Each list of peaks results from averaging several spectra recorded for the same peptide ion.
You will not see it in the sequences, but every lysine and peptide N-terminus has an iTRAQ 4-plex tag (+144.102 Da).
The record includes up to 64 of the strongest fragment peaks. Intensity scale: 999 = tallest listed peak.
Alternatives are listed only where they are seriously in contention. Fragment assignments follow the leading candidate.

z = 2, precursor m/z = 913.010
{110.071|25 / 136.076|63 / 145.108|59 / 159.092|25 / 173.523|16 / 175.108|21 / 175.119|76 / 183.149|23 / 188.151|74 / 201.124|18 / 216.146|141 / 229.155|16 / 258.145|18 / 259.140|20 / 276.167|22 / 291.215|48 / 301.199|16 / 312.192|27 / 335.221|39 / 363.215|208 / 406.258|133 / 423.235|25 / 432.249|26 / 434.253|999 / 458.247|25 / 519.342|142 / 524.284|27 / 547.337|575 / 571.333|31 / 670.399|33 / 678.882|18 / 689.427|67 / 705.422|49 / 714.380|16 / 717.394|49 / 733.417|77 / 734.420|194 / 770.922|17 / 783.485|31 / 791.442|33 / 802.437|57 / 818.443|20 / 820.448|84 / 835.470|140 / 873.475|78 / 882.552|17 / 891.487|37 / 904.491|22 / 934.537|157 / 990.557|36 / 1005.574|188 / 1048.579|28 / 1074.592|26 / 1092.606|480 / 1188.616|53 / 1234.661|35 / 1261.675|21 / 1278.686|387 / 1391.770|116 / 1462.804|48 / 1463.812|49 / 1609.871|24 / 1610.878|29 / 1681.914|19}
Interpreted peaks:
y1	175.119
y2	276.167
y3	423.235
y4	524.284
y6	734.420
y7	835.470
y8	934.537
y9	1005.574
y10	1092.606
y11	1278.686
y12	1391.770
y13	1462.804
y14	1609.871
b1	216.146
b2	363.215
b3	434.253
b4	547.337
b5	733.417
b6	820.448
b7	891.487
b8	990.557
y2-NH3	259.140
y6-NH3	717.394
y7-NH3	818.443
y10-H2O	1074.592
b6-H2O	802.437
b7-H2O	873.475
a1	188.151
a2	335.221
a3	406.258
a4	519.342
a5	705.422
prec-NH3++	904.491
internal-VT	201.124
internal-SAV	258.145
internal-TPL	312.192
internal-ALWS	458.247
imm(W)	159.092
cleaved tag	145.108
y13 isotope	1463.812
y14 isotope	1610.878
Assignment: AFALWSAVTPLTFTR
Match probability: 99%
Other contenders: none found
PTMs: only the fixed ones
Elemental formula: C85[13C]3H133N20[15N]O21
Share of listed intensity explained: 88%

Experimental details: This one is from Plasmodium falciparum. These are HCD spectra.